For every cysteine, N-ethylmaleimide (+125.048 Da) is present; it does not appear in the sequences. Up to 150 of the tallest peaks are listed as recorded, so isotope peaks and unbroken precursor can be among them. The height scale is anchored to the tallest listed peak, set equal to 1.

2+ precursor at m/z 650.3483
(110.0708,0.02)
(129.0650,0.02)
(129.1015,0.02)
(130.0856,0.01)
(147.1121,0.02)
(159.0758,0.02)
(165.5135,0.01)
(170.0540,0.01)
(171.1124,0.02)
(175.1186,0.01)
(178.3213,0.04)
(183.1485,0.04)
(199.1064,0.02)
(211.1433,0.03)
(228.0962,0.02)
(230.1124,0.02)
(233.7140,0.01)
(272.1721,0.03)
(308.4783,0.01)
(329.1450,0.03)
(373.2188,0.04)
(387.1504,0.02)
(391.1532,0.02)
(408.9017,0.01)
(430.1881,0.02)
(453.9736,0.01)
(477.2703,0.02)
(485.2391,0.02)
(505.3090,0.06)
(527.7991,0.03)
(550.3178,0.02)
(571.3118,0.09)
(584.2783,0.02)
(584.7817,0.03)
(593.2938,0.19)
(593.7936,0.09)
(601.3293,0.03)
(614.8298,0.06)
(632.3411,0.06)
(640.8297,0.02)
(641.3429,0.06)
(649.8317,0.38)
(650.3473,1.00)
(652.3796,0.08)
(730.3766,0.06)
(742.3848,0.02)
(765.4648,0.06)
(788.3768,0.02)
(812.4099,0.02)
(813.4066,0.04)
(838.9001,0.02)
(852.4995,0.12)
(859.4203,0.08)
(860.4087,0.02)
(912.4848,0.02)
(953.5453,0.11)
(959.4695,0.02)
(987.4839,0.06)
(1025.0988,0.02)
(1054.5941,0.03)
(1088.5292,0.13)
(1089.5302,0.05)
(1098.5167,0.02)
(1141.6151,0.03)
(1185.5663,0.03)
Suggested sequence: ASSTTSLFTTRK 99%
Modifications: none
Error: -0.8 ppm
Backbone bonds with an ion: 9 of 11
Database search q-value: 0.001
Measured neutral mass: 1298.682 Da
Order taken from the database: T9-R11
Fragment assignments: 129.1015 [y1-H2O+] | 130.0856 [y1-NH3+] | 147.1121 [y1+] | 159.0758 [b2+] | 228.0962 [b3-H2O+] | 329.1450 [b4-H2O+] | 430.1881 [b5-H2O+] | 477.2703 [y8++] | 505.3090 [y4+] | 527.7991 [y9++] | 571.3118 [y10++] | 614.8298 [y11++] | 641.3429 [precursor-H2O++] | 650.3473 [precursor++] | 652.3796 [y5+] | 765.4648 [y6+] | 852.4995 [y7+] | 953.5453 [y8+] | 1054.5941 [y9+] | 1141.6151 [y10+]
Probably mixed in: LPTQEEEVTPR (2+), giving 175.1186 [y1+] | 211.1433 [b2+] | 272.1721 [y2+] | 373.2188 [y3+] | 601.3293 [y5+] | 730.3766 [y6+] | 859.4203 [y7+] | 1185.5663 [y10+]

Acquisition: Species listed for the study: Yarrowia lipolytica and Rhodotorula toruloides. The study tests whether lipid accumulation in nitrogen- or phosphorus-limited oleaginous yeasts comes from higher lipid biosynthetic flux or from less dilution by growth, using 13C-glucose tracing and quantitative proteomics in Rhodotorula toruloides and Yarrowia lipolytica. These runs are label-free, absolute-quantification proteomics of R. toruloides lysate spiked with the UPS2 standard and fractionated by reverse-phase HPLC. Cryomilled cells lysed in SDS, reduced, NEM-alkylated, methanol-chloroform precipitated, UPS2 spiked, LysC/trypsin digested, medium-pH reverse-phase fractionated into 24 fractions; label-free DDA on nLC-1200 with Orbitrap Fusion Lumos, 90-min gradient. Sample conditions: strain: IFO0880; material: cells; method: label-free data-dependent acquisition, Orbitrap Fusion Lumos. enzyme=trypsin. Method used for fragmentation: HCD.